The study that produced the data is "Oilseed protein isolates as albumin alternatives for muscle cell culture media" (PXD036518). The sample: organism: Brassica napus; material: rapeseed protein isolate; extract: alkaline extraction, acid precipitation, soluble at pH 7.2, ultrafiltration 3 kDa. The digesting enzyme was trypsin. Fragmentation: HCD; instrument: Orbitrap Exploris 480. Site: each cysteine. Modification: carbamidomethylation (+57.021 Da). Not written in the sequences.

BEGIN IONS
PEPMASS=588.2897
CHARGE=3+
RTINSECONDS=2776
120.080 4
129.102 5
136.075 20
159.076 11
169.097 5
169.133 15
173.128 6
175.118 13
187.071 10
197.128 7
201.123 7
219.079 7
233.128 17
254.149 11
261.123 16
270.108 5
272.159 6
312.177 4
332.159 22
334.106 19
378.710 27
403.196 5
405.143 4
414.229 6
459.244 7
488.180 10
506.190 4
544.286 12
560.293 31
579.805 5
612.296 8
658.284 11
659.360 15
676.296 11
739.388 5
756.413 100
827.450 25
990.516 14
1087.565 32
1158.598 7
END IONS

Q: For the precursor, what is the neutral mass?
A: 1761.847 Da, calculated as (m/z − 1.00728) × 3.

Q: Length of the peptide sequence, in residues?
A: A total of 16 residues.

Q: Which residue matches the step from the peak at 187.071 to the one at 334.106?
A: Delta = 147.035; match: methionine (M) with oxidation (residue mass 147.035).

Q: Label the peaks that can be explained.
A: y1+ +R at 175.118 | y2+ +H at 312.177 | y3+ +F at 459.244 | y4+ +T at 560.293 | y5+ +V at 659.360 | y6+ +P at 756.413 | y6++ at 378.710 | y7+ +A at 827.450 | y7++ at 414.229 | y8+ +Y at 990.516 | y9+ +P at 1087.565 | y9++ at 544.286 | y10+ +A at 1158.598 | y10++ at 579.805 | b2+ +DA at 187.071 | b3+ +M[Oxidation] at 334.106 | b4+ +A at 405.143 | b5+ +T at 506.190 | b7+ +VA at 676.296 | y6-NH3+ at 739.388 | b3-CH4SO+ at 270.108 | b5-H2O+ at 488.180 | b7-CH4SO+ at 612.296 | b7-H2O+ at 658.284 | a2+ at 159.076 | internal AP at 169.097 | internal PV-CO at 169.133 | internal TV-CO at 173.128 | internal PV at 197.128 | internal TV at 201.123 | internal AM[Oxidation] at 219.079 | internal PY-CO at 233.128 | internal ATV-H2O at 254.149 | internal PY at 261.123 | internal ATV at 272.159 | internal APY at 332.159 | internal APYA at 403.196 | immonium F at 120.080 | immonium Y at 136.075

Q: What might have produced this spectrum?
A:
  DAM[Oxidation]ATVAPYAPVTFHR [confident, 99%]

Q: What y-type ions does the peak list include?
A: y1, y2, y3, y4, y5, y6, y7, y8, y9 and y10.